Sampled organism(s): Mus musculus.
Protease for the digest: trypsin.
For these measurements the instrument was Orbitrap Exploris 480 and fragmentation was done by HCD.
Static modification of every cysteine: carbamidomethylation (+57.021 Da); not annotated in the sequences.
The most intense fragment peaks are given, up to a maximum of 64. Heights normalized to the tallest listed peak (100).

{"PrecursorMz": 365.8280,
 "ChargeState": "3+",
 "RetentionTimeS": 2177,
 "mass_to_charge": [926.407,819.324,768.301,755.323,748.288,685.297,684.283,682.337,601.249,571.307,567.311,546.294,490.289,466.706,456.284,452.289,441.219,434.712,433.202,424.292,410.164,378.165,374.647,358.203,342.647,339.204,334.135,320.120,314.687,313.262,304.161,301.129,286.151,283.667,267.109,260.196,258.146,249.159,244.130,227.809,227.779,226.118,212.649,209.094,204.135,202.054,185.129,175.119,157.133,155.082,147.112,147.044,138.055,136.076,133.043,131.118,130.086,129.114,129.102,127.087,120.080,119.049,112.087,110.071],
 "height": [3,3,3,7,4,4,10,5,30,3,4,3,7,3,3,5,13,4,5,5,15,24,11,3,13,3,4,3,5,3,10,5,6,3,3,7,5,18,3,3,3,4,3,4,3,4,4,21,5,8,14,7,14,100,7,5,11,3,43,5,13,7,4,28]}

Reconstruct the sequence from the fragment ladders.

Neutral mass 1094.462 Da (precursor m/z 365.8280, 3+).

The y series is read from the C-terminus and starts from water plus a proton (19.018):
y1 175.119: +156.101 = R
y2 304.161: +129.042 = E
y3 441.219: +137.058 = H
y4 601.249: +160.030 = C(+57.02)
y5 748.288: +147.039 = M(+15.99)
y6 819.324: +71.036 = A
Delta mass, final y ion to intact peptide (MH+): 276.15 = possibly L/I + Y

Partial sequence: <gap 276.15>AM(ox)CHER.

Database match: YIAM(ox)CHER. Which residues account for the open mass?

The gap of 276.15 is YI, calculated 276.147.
Whole peptide: calculated 1094.464 Da, measured 1094.462.

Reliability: 0.99
Fragment matches: {"175.12": "y1", "304.16": "y2", "441.22": "y3", "601.25": "y4", "301.13": "y4++", "748.29": "y5", "374.65": "y5++", "819.32": "y6", "410.16": "y6++", "466.71": "y7++", "286.15": "y2-H2O", "684.28": "y5-CH4SO", "342.65": "y5-CH4SO++", "755.32": "y6-CH4SO", "378.17": "y6-CH4SO++", "249.16": "a2", "157.13": "internal IA-CO", "185.13": "internal IA", "267.11": "internal HE", "110.07": "immonium H", "112.09": "immonium R-NH3", "129.11": "immonium R", "133.04": "immonium C(cam)", "136.08": "immonium Y"}